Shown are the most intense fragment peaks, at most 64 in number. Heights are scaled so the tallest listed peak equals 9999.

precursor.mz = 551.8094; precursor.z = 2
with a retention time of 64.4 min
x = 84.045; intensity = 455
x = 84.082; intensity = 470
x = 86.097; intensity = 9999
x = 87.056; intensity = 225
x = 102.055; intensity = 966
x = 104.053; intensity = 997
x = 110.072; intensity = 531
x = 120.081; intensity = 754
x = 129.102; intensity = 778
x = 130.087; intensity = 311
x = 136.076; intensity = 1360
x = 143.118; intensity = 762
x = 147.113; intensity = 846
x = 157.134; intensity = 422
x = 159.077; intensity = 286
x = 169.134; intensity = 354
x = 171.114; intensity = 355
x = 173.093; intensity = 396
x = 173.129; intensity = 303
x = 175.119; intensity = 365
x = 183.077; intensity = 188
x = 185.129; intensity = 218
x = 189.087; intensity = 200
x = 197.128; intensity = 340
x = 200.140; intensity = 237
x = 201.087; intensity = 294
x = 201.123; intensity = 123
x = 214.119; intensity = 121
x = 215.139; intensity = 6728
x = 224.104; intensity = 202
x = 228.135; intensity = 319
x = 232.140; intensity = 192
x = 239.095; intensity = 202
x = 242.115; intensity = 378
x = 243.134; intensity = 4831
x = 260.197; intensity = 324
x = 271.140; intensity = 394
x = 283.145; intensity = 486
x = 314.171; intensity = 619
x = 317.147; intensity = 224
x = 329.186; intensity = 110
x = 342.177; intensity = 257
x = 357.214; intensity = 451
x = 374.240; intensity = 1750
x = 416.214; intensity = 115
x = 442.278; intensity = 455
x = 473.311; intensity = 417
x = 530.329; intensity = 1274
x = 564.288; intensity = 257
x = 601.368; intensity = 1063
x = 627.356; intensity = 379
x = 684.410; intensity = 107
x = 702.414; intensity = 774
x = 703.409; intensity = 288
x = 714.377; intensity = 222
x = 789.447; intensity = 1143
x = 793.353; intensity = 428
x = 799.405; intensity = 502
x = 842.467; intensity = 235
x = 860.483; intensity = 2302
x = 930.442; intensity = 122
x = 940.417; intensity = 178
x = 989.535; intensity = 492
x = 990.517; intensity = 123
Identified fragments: 147.113: y1; 260.197: y2; 374.240: y3; 473.311: y4; 530.329: y5; 601.368: y6; 702.414: y7; 789.447: y8; 860.483: y9; 989.535: y10; 243.134: b2; 314.171: b3; 129.102: y1-H2O; 130.087: y1-NH3; 357.214: y3-NH3; 684.410: y7-H2O; 842.467: y9-H2O; 215.139: a2; 159.077: int. AS; 173.093: int. TA; 183.077: int. EA-H2O; 189.087: int. ST; 200.140: int. NL-CO; 201.087: int. EA; 214.119: int. VN; 228.135: int. NL; 271.140: int. GVN; 317.147: int. STAG; 342.177: int. AGVN; 84.045: immonium E-H2O; 84.082: immonium K-NH3; 86.097: immonium L/I; 87.056: immonium N; 102.055: immonium E
Proposed peptides:
1. LEASTAGVNLK - 99%
Monoisotopic mass: 1101.6030 Da
Error: +1.1 ppm
Explained intensity: 77%
Cleavages seen: 10 of 10
Protein match: CBM20 domain-containing protein (GLYMA_10G298000, A0A0R0I7Q2)
Location: 784-794
Organism: Glycine max
Residues whose order the peaks leave open: none

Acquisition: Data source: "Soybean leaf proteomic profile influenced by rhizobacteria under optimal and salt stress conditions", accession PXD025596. Sample from Glycine max. Experimental condition: material: leaf; setting: growth chamber, vermiculite; time: 28 days after planting. Digestion of the proteins employed trypsin. Instrument used: Q Exactive HF.